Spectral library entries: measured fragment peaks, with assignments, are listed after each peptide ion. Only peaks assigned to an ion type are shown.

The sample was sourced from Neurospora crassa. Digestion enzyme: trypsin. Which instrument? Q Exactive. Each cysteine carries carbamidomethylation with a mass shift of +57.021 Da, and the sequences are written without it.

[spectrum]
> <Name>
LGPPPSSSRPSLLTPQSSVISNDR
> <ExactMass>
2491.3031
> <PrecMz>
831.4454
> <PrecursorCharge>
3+
101.072 <14> (Q immonium)
127.087 <21> (int. GP-CO)
155.082 <20> (int. GP)
167.118 <14> (int. PP-CO)
171.113 <12> (b2)
175.120 <50> (y1)
195.113 <6> (int. PP)
216.098 <4> (int. QS)
226.119 <30> (int. PQ)
252.134 <5> (int. GPP)
268.166 <14> (b3)
313.153 <5> (int. PQS)
365.220 <5> (b4)
491.222 <15> (y4)
543.267 <10> (y10-NH3 2+)
551.778 <34> (y10 2+)
604.306 <26> (y5)
703.375 <12> (y6)
742.391 <32> (y21 3+)
790.411 <19> (y7)
877.440 <47> (y8)
1005.492 <9> (y9)
1016.038 <9> (y19 2+)
1046.529 <5> (b11-NH3)
1056.039 <13> (y20-NH3 2+)
1064.557 <100> (y20 2+)
1102.550 <49> (y10)
1104.566 <24> (y21-NH3 2+)
1113.082 <87> (y21 2+)
Estimated probability: 99%

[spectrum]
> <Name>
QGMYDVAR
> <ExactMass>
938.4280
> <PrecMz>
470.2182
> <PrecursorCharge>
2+
101.072 <19> (a1)
104.054 <36> (M immonium)
112.088 <12> (R-NH3 immonium)
136.076 <100> (Y immonium)
158.093 <34> (a2)
168.077 <44> (b2-H2O)
169.061 <10> (b2-NH3)
175.120 <99> (y1)
229.133 <17> (y2-NH3)
246.157 <47> (y2)
279.098 <13> (int. YD)
299.118 <11> (b3-H2O)
300.103 <9> (b3-NH3)
345.225 <70> (y3)
460.253 <56> (y4)
577.209 <20> (b5-H2O)
623.317 <51> (y5)
754.356 <21> (y6)
811.375 <11> (y7)
Estimated probability: 90%

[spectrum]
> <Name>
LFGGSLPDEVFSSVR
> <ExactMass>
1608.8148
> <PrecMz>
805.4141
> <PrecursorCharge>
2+
102.056 <13> (E immonium)
120.081 <99> (F immonium)
158.093 <10> (y1-NH3)
175.120 <45> (y1)
184.074 <37> (int. GGS-H2O)
202.083 <10> (int. GGS)
233.165 <41> (a2)
261.160 <19> (b2)
342.132 <8> (int. PDE)
448.253 <9> (y4)
518.260 <8> (y9 2+)
595.323 <11> (y5)
694.387 <11> (y6)
823.433 <26> (y7)
938.451 <8> (y8)
1035.513 <100> (y9)
1148.584 <8> (y10)
1349.669 <21> (y13)
Estimated probability: 99%

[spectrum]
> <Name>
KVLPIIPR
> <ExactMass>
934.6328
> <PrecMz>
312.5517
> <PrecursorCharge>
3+
101.108 <3> (a1)
112.087 <6> (R-NH3 immonium)
136.590 <5> (y2 2+)
157.109 <4> (y1-H2O)
158.093 <12> (y1-NH3)
175.119 <78> (y1)
185.166 <1> (int. VL-CO)
200.176 <3> (a2)
210.161 <4> (b2-H2O)
211.144 <16> (b2-NH3)
213.160 <3> (int. VL)
228.171 <4> (b2)
254.163 <4> (y2-H2O)
255.145 <15> (y2-NH3)
272.172 <100> (y2)
310.214 <1> (int. VLP)
323.245 <19> (b3-H2O)
324.227 <8> (b3-NH3)
341.255 <31> (b3)
368.231 <1> (y3-NH3)
385.257 <29> (y3)
410.312 <5> (a4)
420.298 <6> (b4-H2O)
421.285 <3> (b4-NH3)
438.309 <13> (b4)
498.343 <4> (y4)
523.399 <7> (a5)
533.382 <4> (b5-H2O)
551.393 <15> (b5)
Estimated probability: 99%